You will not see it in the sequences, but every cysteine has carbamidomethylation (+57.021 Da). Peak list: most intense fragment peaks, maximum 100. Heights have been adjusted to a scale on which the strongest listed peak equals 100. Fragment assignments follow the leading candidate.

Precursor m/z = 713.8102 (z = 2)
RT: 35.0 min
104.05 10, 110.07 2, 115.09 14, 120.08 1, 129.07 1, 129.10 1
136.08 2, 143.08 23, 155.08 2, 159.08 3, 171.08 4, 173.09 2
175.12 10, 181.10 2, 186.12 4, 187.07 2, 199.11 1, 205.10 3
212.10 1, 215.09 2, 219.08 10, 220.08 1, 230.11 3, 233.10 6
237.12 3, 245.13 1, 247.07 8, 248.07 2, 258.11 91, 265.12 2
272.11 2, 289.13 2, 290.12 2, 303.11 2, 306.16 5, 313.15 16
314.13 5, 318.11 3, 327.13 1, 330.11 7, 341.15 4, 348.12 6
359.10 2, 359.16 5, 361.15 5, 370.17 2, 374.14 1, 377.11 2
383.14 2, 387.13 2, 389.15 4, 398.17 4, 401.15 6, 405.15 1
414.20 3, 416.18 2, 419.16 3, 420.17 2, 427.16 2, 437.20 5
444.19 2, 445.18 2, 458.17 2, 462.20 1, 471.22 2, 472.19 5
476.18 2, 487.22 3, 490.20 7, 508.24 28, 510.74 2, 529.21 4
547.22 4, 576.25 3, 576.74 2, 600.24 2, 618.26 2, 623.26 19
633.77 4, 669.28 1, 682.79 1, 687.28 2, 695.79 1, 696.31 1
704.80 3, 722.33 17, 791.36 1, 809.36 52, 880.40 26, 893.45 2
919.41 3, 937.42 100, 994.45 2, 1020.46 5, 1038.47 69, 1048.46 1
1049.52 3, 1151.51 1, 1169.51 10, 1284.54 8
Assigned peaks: 175.12 y1, 306.16 y2, 437.20 y3, 508.24 y4, 623.26 y5, 722.33 y6, 809.36 y7, 880.40 y8, 937.42 y9, 1038.47 y10, 1169.51 y11, 1284.54 y12, 143.08 b2, 258.11 b3, 389.15 b4, 490.20 b5, 547.22 b6, 618.26 b7, 289.13 y2-NH3, 420.17 y3-NH3, 791.36 y7-H2O, 1020.46 y10-H2O, 510.74 y10-H2O^2+, 1151.51 y11-H2O, 576.25 y11-H2O^2+, 576.74 y11-NH3^2+, 633.77 y12-H2O^2+, 669.28 y13-H2O^2+, 472.19 b5-H2O, 529.21 b6-H2O, 600.24 b7-H2O, 687.28 b8-H2O, 115.09 a2, 230.11 a3, 361.15 a4, 462.20 a5, 704.80 p-H2O^2+, 129.07 internal GA, 159.08 internal TG, 187.07 internal AD, 205.10 internal MT-CO, 215.09 internal MT-H2O, 219.08 internal DM-CO, 233.10 internal MT, 247.07 internal DM, 272.11 internal MTG-H2O, 290.12 internal MTG, 318.11 internal ADM, 330.11 internal DMT-H2O, 348.12 internal DMT, 405.15 internal DMTG, 419.16 internal ADMT, 104.05 imm. M
Likeliest peptide: AADMTGASVDAMMR 0.99
Elemental formula: C55H95N17O21S3; Precursor error: +0.6 ppm; Intensity explained: 84%; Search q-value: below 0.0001; Protein: Large ribosomal subunit protein uL11 (rplK, P60103); Taxon: Photorhabdus laumondii; Measured neutral mass: 1425.606 Da

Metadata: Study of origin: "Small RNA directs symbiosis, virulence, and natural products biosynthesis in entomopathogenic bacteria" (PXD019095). Sample: Photorhabdus laumondii. Digestion protease: trypsin. Acquisition was done on Q Exactive.